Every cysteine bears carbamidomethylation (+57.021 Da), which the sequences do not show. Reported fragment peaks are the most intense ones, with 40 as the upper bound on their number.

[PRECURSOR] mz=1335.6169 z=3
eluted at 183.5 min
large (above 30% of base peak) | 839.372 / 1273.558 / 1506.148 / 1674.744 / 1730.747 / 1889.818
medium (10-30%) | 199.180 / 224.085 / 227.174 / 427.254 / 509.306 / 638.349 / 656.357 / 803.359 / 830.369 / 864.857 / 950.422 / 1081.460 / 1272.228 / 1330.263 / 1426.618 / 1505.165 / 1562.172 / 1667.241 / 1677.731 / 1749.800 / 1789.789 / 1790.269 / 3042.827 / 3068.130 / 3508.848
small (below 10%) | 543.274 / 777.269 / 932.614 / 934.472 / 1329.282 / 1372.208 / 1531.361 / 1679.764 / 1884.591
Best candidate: ILAETQPELGTWGDGKGEDELSPEEIQMFEQENQR picked at isotope +1, probability 60%
Precursor neutral mass: 4003.829 Da (M+1 peak)
Ions assigned: 199.18 (a2), 227.17 (b2), 427.25 (b4), 638.35 (b6-H2O), 656.36 (b6), 803.36 (y6), 830.37 (y13-H2O^2), 839.37 (y13^2), 950.42 (y7), 1081.46 (y8), 1329.28 (prec-H2O^3), 1505.17 (y26^2), 1674.74 (y29^2), 1677.73 (y13)

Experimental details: The origin of the sample is Homo sapiens. The sample: material: cells; strain: 143B.TK- and its rho0 derivative (mixed); method: SILAC labelling, Q Exactive; silac mix: rho0 cells versus parental 143B.TK- cells; fraction: pH 3. Protease used: trypsin. Fragmentation used: HCD.